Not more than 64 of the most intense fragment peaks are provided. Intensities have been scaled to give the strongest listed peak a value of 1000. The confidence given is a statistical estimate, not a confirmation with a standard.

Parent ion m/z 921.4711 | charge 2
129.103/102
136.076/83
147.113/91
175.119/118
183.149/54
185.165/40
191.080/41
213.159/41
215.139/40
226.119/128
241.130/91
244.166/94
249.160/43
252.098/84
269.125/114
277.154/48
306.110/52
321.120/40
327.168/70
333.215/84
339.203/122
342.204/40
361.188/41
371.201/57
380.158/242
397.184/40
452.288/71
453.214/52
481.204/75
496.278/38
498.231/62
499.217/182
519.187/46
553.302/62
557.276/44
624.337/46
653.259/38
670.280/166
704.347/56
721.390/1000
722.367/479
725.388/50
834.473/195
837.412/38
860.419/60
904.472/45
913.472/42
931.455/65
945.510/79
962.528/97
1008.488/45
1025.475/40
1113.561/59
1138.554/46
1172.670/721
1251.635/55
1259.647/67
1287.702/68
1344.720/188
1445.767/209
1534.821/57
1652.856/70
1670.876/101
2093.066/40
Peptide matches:
1. [Carbamidomethyl]-NPQTGDPIQIPAGYSVK (75%)
2. something else (25%)
Measured neutral mass: 1840.928 Da
Fragment annotation:
m/z 129.10: y1-H2O
m/z 136.08: immonium Y
m/z 147.11: y1
m/z 226.12: int(PQ)
m/z 241.13: a2
m/z 252.10: b2-NH3
m/z 269.13: b2
m/z 327.17: int(PQT)
m/z 333.22: y3
m/z 339.20: int(PIQ)
m/z 380.16: b3-NH3
m/z 397.18: b3
m/z 452.29: int(PIQI)
m/z 481.20: b4-NH3
m/z 496.28: y4
m/z 498.23: b4
m/z 499.22: int(PQTGD)
m/z 553.30: y5
m/z 624.34: y6
m/z 653.26: b6-NH3
m/z 670.28: b6
m/z 721.39: y7
m/z 834.47: y8
m/z 945.51: y9-NH3
m/z 962.53: y9
m/z 1172.67: y11
m/z 1287.70: y12
m/z 1344.72: y13
m/z 1445.77: y14
m/z 1652.86: y16-H2O
m/z 1670.88: y16

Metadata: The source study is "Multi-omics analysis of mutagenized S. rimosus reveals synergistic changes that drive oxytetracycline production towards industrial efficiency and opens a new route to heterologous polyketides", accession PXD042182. The origin of the sample is Streptomyces rimosus subsp. rimosus. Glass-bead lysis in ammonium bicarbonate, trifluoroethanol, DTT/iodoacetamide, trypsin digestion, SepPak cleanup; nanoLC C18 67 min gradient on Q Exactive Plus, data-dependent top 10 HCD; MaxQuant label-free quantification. Recorded for this sample: material: cells. Peptides were produced with trypsin as the protease. Fragment m/z values are singly charged equivalents where a charge could be assigned, and as recorded otherwise.